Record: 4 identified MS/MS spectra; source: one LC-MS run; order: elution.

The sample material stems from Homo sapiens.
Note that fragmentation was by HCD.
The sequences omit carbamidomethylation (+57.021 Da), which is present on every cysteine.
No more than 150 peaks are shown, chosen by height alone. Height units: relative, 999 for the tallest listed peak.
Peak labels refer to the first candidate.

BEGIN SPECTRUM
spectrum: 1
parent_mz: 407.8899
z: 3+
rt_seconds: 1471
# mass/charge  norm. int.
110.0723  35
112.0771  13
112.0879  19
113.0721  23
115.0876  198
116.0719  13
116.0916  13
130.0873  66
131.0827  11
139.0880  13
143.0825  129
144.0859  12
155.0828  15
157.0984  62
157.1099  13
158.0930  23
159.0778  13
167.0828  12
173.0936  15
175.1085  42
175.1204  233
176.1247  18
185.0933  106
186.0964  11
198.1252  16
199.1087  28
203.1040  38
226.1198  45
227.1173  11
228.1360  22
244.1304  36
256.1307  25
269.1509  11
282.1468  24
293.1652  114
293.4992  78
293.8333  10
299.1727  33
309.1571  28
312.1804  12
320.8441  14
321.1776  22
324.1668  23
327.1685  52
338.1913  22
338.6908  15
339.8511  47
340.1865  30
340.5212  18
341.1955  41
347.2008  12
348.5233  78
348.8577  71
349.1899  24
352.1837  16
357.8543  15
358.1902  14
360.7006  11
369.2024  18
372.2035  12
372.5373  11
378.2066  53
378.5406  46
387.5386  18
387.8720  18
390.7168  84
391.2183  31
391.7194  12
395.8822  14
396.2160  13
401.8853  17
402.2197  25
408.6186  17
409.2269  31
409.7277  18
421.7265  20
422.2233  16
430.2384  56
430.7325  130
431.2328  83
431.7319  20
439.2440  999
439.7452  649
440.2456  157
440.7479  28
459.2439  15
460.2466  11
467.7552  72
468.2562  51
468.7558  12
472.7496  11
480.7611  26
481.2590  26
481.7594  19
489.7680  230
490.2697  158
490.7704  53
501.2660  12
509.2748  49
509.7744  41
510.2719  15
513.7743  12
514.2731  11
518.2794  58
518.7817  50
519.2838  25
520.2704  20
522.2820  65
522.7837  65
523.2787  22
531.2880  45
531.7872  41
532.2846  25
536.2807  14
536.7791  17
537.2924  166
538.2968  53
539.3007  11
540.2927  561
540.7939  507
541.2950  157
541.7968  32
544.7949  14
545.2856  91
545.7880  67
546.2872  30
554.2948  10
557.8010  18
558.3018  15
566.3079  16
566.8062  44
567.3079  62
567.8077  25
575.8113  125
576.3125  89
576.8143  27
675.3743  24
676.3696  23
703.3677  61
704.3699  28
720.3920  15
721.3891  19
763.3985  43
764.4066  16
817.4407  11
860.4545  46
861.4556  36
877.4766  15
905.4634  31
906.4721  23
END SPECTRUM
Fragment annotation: y1 +R at 175.1204; y2 +H at 312.1804; y3 +G at 369.2024; y5 +PA at 537.2924; y5++ at 269.1509; y6++ +R at 347.2008; y7++ +S at 390.7168; y8 +P at 877.4766; y8++ at 439.2440; y9++ +T at 489.7680; y10++ +T at 540.2927; y11++ +A at 575.8113; b2 +AA at 143.0825; b3 +T at 244.1304; y1-H2O at 157.1099; y1-NH3 at 158.0930; y5-NH3 at 520.2704; y7-NH3 at 763.3985; y8-NH3 at 860.4545; y8-H2O++ at 430.2384; y8-NH3++ at 430.7325; y9-H2O++ at 480.7611; y9-NH3++ at 481.2590; y10-H2O++ at 531.2880; y11-H2O++ at 566.8062; b3-H2O at 226.1198; b4-H2O at 327.1685; a2 at 115.0876; parent-H2O+++ at 401.8853; internal-AT-H2O at 155.0828; internal-PS-CO at 157.0984; internal-PS-H2O at 167.0828; internal-AT at 173.0936; internal-TT-CO at 175.1085; internal-PS at 185.0933; internal-TP at 199.1087; internal-TT at 203.1040; internal-PSR at 341.1955; internal-PSRPAG at 566.3079; H immonium at 110.0723; R-NH3 immonium at 112.0879; a2 isotope at 116.0916; b2 isotope at 144.0859; y1 isotope at 176.1247; internal-PS isotope at 186.0964; y7++ isotope at 391.2183; y7++ 2nd isotope at 391.7194; parent-H2O+++ isotope at 402.2197; y8-NH3++ isotope at 431.2328; y8-NH3++ 2nd isotope at 431.7319; y8++ isotope at 439.7452; y8++ 2nd isotope at 440.2456; y8++ 3rd isotope at 440.7479; y9-NH3++ isotope at 481.7594; y9++ isotope at 490.2697; y9++ 2nd isotope at 490.7704; y10-H2O++ isotope at 531.7872; y10-H2O++ 2nd isotope at 532.2846; y5 isotope at 538.2968; y5 2nd isotope at 539.3007; y10++ isotope at 540.7939; y10++ 2nd isotope at 541.2950; y10++ 3rd isotope at 541.7968; y11++ isotope at 576.3125; y11++ 2nd isotope at 576.8143; y7-NH3 isotope at 764.4066; y8-NH3 isotope at 861.4556
Rank 1: AATTPSRPAGHR [0.99]
Formula: C50H84N20O16; Calculated monoisotopic mass: 1220.6374 Da; Error: +8.5 ppm; Matched intensity: 72%; Protein's organism: Homo sapiens

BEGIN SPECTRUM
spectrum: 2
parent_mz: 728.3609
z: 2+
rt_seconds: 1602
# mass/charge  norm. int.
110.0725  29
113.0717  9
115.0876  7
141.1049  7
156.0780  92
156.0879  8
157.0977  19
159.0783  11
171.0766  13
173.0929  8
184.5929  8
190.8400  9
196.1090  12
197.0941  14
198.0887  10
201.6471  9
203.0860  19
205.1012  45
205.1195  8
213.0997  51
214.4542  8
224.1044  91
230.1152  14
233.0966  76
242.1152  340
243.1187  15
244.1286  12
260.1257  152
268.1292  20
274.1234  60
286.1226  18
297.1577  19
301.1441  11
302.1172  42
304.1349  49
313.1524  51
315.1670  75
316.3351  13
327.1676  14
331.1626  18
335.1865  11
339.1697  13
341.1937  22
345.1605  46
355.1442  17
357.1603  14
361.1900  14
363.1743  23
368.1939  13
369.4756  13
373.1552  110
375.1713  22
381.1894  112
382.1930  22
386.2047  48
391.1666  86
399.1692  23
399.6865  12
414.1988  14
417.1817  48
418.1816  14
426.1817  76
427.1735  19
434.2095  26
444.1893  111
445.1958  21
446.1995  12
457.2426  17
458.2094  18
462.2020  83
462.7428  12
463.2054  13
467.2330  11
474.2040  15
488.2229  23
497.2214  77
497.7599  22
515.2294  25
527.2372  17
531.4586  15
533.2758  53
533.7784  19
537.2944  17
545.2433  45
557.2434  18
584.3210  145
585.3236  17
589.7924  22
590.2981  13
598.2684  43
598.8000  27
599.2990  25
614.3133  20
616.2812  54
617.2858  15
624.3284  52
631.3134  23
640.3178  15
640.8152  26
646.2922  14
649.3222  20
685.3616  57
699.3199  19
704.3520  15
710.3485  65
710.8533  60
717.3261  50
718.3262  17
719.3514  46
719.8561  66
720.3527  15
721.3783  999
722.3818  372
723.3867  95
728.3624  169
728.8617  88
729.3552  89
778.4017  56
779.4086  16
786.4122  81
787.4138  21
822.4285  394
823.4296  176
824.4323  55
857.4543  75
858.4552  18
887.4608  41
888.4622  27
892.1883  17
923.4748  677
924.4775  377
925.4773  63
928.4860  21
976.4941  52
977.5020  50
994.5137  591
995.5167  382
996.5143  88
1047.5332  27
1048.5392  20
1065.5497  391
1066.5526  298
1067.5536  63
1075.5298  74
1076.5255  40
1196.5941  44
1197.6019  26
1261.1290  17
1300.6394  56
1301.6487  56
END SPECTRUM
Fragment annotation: y1 +H at 156.0780; y2 +G at 213.0997; y4 +PA at 381.1894; y5 +R at 537.2944; y6 +S at 624.3284; y7 +P at 721.3783; y7++ at 361.1900; y8 +T at 822.4285; y9 +T at 923.4748; y10 +A at 994.5137; y10++ at 497.7599; y11 +A at 1065.5497; y11++ at 533.2758; y12 +M at 1196.5941; y12++ at 598.8000; y13++ +T at 649.3222; b2 +AS at 159.0783; b3 +T at 260.1257; b4 +M at 391.1666; b5 +A at 462.2020; b11 at 1075.5298; b14 +PAG at 1300.6394; y7-NH3 at 704.3520; y10-H2O at 976.4941; y11-H2O at 1047.5332; y12-H2O++ at 589.7924; y13-H2O++ at 640.3178; y13-NH3++ at 640.8152; b3-H2O at 242.1152; b4-H2O at 373.1552; b5-H2O at 444.1893; b6-H2O at 515.2294; b7-H2O at 616.2812; b8-H2O at 717.3261; a4 at 363.1743; a5 at 434.2095; parent-H2O++ at 719.3514; parent++ at 728.3624; internal-AT at 173.0929; internal-MA at 203.0860; internal-TM-CO at 205.1012; internal-TM at 233.0966; internal-AAT at 244.1286; internal-MAA at 274.1234; internal-TMA-H2O at 286.1226; internal-TMA at 304.1349; internal-PSR at 341.1937; internal-TMAA at 375.1713; H immonium at 110.0725; b3-H2O isotope at 243.1187; y4 isotope at 382.1930; b5-H2O isotope at 445.1958; b5-H2O 2nd isotope at 446.1995; b5 isotope at 463.2054; y11++ isotope at 533.7784; y12-H2O++ isotope at 590.2981; y12++ isotope at 599.2990; b7-H2O isotope at 617.2858; b8-H2O isotope at 718.3262; parent-H2O++ isotope at 719.8561; parent-H2O++ 2nd isotope at 720.3527; y7 isotope at 722.3818; y7 2nd isotope at 723.3867; parent++ isotope at 728.8617; y8 isotope at 823.4296; y8 2nd isotope at 824.4323; y9 isotope at 924.4775; y9 2nd isotope at 925.4773; y10-H2O isotope at 977.5020; y10 isotope at 995.5167; y10 2nd isotope at 996.5143; y11-H2O isotope at 1048.5392; y11 isotope at 1066.5526; y11 2nd isotope at 1067.5536; b11 isotope at 1076.5255; y12 isotope at 1197.6019; b14 isotope at 1301.6487
Rank 1: ASTMAATTPSRPAGH [0.99]
Formula: C59H98N20O21S; Calculated monoisotopic mass: 1454.6936 Da; Error: +9.4 ppm; Matched intensity: 79%; Protein's organism: Homo sapiens

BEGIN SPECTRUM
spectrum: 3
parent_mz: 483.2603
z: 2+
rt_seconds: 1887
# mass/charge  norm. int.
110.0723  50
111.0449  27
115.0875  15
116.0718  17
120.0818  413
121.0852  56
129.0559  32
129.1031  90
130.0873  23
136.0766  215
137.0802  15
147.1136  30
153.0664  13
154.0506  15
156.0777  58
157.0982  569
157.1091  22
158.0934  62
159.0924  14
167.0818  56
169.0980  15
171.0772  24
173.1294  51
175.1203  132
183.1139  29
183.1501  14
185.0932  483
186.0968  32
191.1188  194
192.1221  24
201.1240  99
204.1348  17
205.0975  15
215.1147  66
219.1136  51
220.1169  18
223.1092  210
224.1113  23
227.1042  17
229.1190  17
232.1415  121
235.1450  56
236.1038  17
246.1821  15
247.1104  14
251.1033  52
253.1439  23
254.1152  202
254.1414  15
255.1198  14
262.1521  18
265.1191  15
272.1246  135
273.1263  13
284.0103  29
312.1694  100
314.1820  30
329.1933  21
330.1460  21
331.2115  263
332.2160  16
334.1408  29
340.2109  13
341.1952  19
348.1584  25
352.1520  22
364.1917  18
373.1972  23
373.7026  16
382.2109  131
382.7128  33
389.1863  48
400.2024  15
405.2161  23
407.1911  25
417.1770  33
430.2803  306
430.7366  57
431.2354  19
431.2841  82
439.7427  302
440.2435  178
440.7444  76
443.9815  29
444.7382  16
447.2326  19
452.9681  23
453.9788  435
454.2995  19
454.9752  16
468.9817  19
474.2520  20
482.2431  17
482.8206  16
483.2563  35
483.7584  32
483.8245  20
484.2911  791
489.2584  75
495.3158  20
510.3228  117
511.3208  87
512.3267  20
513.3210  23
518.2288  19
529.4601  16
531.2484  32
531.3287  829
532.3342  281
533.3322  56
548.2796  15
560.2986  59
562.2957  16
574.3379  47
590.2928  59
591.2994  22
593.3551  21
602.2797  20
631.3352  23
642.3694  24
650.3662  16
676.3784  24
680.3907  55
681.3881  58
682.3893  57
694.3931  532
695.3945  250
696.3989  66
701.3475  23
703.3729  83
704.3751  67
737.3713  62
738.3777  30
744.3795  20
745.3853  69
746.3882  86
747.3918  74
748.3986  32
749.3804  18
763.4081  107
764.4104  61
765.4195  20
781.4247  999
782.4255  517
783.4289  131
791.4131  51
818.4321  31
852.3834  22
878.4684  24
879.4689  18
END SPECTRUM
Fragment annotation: y1 +R at 175.1203; y2 +G at 232.1415; y3 +V at 331.2115; y4 +V at 430.2803; y5 +T at 531.3287; y6 +Y at 694.3931; y7 +S at 781.4247; y8++ +P at 439.7427; b2 +SP at 185.0932; b3 +S at 272.1246; y1-H2O at 157.1091; y1-NH3 at 158.0934; y2-NH3 at 215.1147; y3-NH3 at 314.1820; y5-H2O at 513.3210; y6-H2O at 676.3784; y7-H2O at 763.4081; y7-H2O++ at 382.2109; y8-H2O++ at 430.7366; b2-H2O at 167.0818; b3-H2O at 254.1152; b4-H2O at 417.1770; b5-H2O at 518.2288; a2 at 157.0982; parent-H2O++ at 474.2520; parent++ at 483.2563; internal-TV-CO at 173.1294; internal-TV-H2O at 183.1139; internal-TV at 201.1240; internal-SY-CO at 223.1092; internal-YT-H2O at 247.1104; internal-SY at 251.1033; internal-YT at 265.1191; internal-PSY-H2O at 330.1460; internal-SYT-H2O at 334.1408; internal-PSY at 348.1584; internal-SYT at 352.1520; internal-YTV at 364.1917; Y immonium at 136.0766; Y immonium isotope at 137.0802; b2 isotope at 186.0968; internal-SY-CO isotope at 224.1113; b3-H2O isotope at 255.1198; b3 isotope at 273.1263; y3 isotope at 332.2160; y7-H2O++ isotope at 382.7128; y8-H2O++ isotope at 431.2354; y4 isotope at 431.2841; y8++ isotope at 440.2435; y8++ 2nd isotope at 440.7444; parent++ isotope at 483.7584; y5 isotope at 532.3342; y6 isotope at 695.3945; y6 2nd isotope at 696.3989; y7-H2O isotope at 764.4104; y7-H2O 2nd isotope at 765.4195; y7 isotope at 782.4255; y7 2nd isotope at 783.4289
Rank 1: SPSYTVVGR [0.99]
Formula: C42H68N12O14; Calculated monoisotopic mass: 964.4978 Da; Error: +8.5 ppm; Matched intensity: 63%; Protein's organism: Homo sapiens

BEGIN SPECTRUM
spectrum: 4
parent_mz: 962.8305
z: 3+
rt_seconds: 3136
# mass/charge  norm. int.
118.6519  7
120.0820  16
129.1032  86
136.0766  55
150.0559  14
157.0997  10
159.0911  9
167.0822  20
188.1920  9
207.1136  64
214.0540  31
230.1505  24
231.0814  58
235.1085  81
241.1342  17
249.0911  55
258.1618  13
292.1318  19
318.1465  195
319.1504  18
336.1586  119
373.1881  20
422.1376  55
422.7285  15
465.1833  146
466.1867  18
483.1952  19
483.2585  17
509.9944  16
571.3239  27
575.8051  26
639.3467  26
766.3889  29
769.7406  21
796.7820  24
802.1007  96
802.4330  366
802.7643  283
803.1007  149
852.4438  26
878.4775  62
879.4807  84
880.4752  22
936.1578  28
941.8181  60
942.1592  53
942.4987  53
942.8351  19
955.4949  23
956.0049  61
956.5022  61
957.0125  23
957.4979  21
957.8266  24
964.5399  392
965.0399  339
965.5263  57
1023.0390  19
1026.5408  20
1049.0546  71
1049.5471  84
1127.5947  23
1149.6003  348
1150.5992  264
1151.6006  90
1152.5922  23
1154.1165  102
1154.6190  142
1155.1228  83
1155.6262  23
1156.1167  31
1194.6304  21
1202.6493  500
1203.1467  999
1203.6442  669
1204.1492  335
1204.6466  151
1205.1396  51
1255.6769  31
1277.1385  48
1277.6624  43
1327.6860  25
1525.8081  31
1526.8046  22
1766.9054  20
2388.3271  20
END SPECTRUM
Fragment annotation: y8 at 878.4775; y9 +S at 965.5263; y9++ at 483.2585; y11 +PS at 1149.6003; y12 +K at 1277.6624; y12++ at 639.3467; y14 +FT at 1525.8081; y18++ at 956.0049; y19++ +W at 1049.0546; y21++ +PL at 1154.1165; y22++ +P at 1202.6493; b2 +AY at 235.1085; b3 +T at 336.1586; b4 +M[Oxidation] at 483.1952; b3-H2O at 318.1465; b4-H2O at 465.1833; a2 at 207.1136; internal-VG-CO at 129.1032; internal-VG at 157.0997; internal-TK at 230.1505; internal-TM[Oxidation]-H2O at 231.0814; internal-TM[Oxidation] at 249.0911; F immonium at 120.0820; Y immonium at 136.0766; W immonium at 159.0911; b3-H2O isotope at 319.1504; b4-H2O isotope at 466.1867; y18++ isotope at 956.5022; y18++ 2nd isotope at 957.0125; y19++ isotope at 1049.5471; y11 isotope at 1150.5992; y11 2nd isotope at 1151.6006; y21++ isotope at 1154.6190; y21++ 2nd isotope at 1155.1228; y21++ 3rd isotope at 1155.6262; y22++ isotope at 1203.1467; y22++ 2nd isotope at 1203.6442; y22++ 3rd isotope at 1204.1492; y14 isotope at 1526.8046
Rank 1: AYTM[Oxidation]PPLWGSQIFTKPSSPSYTVVGR [0.90]
Formula: C133H200N32O38S; Calculated monoisotopic mass: 2885.4422 Da; Error: +9.5 ppm; Matched intensity: 64%; Protein's organism: Homo sapiens